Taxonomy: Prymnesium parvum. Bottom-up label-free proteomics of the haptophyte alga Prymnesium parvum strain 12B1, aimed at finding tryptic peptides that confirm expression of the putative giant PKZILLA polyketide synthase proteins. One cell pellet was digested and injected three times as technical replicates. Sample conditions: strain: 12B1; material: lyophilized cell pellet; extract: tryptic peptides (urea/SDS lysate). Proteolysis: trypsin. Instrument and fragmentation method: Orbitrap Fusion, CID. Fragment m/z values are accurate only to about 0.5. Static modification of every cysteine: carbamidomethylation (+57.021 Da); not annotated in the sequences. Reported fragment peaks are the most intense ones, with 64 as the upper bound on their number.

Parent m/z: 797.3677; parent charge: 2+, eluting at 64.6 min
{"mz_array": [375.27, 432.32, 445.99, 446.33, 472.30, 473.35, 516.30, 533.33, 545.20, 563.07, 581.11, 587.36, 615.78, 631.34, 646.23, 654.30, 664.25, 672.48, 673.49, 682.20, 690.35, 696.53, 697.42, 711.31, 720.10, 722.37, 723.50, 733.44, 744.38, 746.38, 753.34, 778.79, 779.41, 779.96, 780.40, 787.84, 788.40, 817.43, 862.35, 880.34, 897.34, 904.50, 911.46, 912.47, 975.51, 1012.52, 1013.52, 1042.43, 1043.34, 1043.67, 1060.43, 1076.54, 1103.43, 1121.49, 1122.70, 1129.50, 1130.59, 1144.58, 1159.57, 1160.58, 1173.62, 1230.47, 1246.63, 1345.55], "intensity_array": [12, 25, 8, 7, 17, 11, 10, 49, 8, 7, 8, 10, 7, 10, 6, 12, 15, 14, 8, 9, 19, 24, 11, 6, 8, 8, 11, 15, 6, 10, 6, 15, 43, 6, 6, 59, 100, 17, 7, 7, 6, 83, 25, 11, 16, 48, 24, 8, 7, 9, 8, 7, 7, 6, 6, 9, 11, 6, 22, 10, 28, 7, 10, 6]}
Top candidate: FTDGPTASADDELVR (prob. 0.99)
Mods: none
Calculated mass: 1592.7318 Da
Error: -6.9 ppm
Matched intensity: 33%
Bond coverage: 10 of 14
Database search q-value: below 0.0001
Organism: Prymnesium parvum
Neutral mass: 1592.721 Da
Assignments:
- 516.30: y4
- 587.36: y11²⁺
- 615.78: y12²⁺
- 631.34: y5
- 690.35: b7
- 746.38: y6
- 788.40: precursor-H2O²⁺
- 817.43: y7
- 904.50: y8
- 975.51: y9
- 1060.43: b11-H2O
- 1076.54: y10
- 1173.62: y11
- 1345.55: y13